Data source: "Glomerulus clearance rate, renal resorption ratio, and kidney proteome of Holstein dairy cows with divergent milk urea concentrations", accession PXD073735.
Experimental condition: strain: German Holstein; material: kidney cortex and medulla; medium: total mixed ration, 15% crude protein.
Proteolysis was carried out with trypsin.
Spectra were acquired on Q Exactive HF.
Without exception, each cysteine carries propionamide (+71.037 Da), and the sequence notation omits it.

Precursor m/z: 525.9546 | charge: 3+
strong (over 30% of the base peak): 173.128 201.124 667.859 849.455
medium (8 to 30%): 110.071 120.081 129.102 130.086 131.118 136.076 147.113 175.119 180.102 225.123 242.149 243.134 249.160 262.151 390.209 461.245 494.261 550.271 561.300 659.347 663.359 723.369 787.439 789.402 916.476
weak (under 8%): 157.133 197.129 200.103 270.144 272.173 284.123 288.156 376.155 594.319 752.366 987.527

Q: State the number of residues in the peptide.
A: It has 13 residues.

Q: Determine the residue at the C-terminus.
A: The residue is arginine (R).

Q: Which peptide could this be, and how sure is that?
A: LQFSLAEKENLQR
Conf.: very strong

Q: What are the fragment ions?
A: 120.081 [imm(F)], 175.119 [y1], 225.123 [b2-NH3], 242.149 [b2], 494.261 [y8++], 594.319 [y10++], 659.347 [y5], 667.859 [y11++], 723.369 [y12-NH3++], 787.439 [y6], 789.402 [b7], 916.476 [y7], 987.527 [y8]
Likely also present: TVSVLNGGFR (2+, m/z 525.29): 201.124 [b2], 288.156 [b3], 550.271 [y5], 663.359 [y6], 849.455 [y8]